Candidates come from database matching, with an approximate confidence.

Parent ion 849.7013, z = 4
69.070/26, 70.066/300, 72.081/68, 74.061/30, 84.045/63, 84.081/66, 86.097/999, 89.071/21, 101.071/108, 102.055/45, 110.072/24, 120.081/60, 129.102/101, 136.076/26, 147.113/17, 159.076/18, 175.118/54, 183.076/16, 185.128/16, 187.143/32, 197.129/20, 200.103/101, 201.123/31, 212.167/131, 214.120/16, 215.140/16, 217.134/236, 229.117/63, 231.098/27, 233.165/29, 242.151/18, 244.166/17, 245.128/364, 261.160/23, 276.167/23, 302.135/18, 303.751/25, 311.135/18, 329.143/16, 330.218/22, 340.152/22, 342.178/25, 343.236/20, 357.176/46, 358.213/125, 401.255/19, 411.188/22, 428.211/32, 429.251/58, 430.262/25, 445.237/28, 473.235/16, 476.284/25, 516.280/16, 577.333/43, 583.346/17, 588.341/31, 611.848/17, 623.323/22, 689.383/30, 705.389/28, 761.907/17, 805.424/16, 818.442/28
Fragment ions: 175.118 y1, 276.167 y2, 476.284 y4, 577.333 y5, 705.389 y6, 583.346 y10(2+), 611.848 y11(2+), 761.907 y14(2+), 805.424 y15(2+), 343.236 b3, 430.262 b4, 588.341 b6, 689.383 b7, 445.237 b9(2+), 623.323 b12(2+), 159.076 internal SA, 185.128 internal IA, 187.143 internal TL-28, 197.129 internal TL-18, 200.103 internal AQ, 201.123 internal LS, 215.140 internal TL, 217.134 internal PF-28, 229.117 internal ID, 231.098 internal TE, 233.165 internal FI-28, 242.151 internal QI, 245.128 internal PF, 261.160 internal FI, 302.135 internal ATE, 357.176 internal QID, 358.213 internal LPF, 429.251 internal PFIA, 70.066 immonium P, 74.061 immonium T, 84.045 immonium E-18, 84.081 immonium K-17, 86.097 immonium L/I, 101.071 immonium Q, 102.055 immonium E, 110.072 immonium H, 120.081 immonium F
Putative IDs:
1. KTLSSATEAQIDLPFIASGDQGPLHLQTSLTR (high, 90%)
Molecular formula: C148H243N41O50
Calculated monoisotopic mass: 3394.7732 Da
Precursor error: +0.8 ppm
Matched intensity: 83%
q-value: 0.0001
Protein's organism: Fructobacillus tropaeoli
Neutral mass: 3394.776 Da
Order taken from the database: K1-L3, S5-A6, E8-A9, Q10-D12, L13-A17, G19-Q21, P23-L26, S29-L30

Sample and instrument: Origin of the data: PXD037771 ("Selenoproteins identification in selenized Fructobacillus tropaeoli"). organism=Fructobacillus tropaeoli. Experimental condition: strain: CRL 2034; material: cell-free extract; medium: MRSf; time: 24 h growth; extract: size-exclusion chromatography selenium peak fraction, trypsin digest. The enzyme used for digestion was trypsin. Instrument used: Q Exactive HF. Fragmentation used: HCD.